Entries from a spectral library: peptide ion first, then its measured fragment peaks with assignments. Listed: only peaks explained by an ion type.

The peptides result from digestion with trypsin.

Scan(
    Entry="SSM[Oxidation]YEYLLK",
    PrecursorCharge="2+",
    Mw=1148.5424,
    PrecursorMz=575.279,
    productMz=[102.0551,129.1022,130.0862,136.0755,147.0763,147.1126,175.0712,260.1964,373.2799,406.1969,456.1762,536.3427,543.2773,665.3856,828.4470,911.4861],
    int=[14,100,40,64,22,78,13,32,17,6,25,24,7,18,45,8],
    ion=["imm. E","y1-H2O","y1-NH3","imm. Y","a2","y1","b2","y2","y3","internal-EYL","internal-YEY","y4","p-CH4SO++","y5","y6","y7-CH4SO"]
)
Match confidence: 0.99

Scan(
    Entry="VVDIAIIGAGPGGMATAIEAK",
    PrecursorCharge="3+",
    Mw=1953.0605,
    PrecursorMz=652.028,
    productMz=[127.0867,129.1023,130.0861,147.1129,155.0815,157.1334,171.1129,171.1491,185.1285,199.1441,200.1392,201.1234,212.1031,218.1494,229.1185,298.2122,299.1713,300.1555,314.1705,329.1819,347.1926,385.2079,399.2233,399.2578,413.2391,414.1810,427.2544,460.2751,470.2961,498.2921,523.2711,531.3132,542.7752,551.7803,606.8045,611.3749,632.3607,703.3995,834.4413,891.4565,948.4811,1045.5348,1102.5514,1230.6190,1343.6982],
    int=[29,55,10,41,23,20,8,99,24,46,11,39,30,51,27,11,10,66,70,38,29,11,38,10,53,9,17,24,8,58,100,31,19,37,10,54,52,90,18,64,81,57,54,35,18],
    ion=["internal-GP-CO","y1-H2O","y1-NH3","y1","internal-GP","internal-IA-CO","internal-IG","a2","internal-IA","b2","y2-H2O","y2-NH3","internal-GPG","y2","internal-DI","internal-IAI","internal-IGAG","internal-DIA","b3","y3-H2O","y3","internal-AIEA","internal-VDIA","a4","internal-DIAI","internal-PGGMA","b4","y4","a5","b5","y11++","y5","y12-H2O++","y12++","y14-H2O++","b6","y6","y7","y8","y9","y10","y11","y12","y14","y15"]
)
Match confidence: 0.99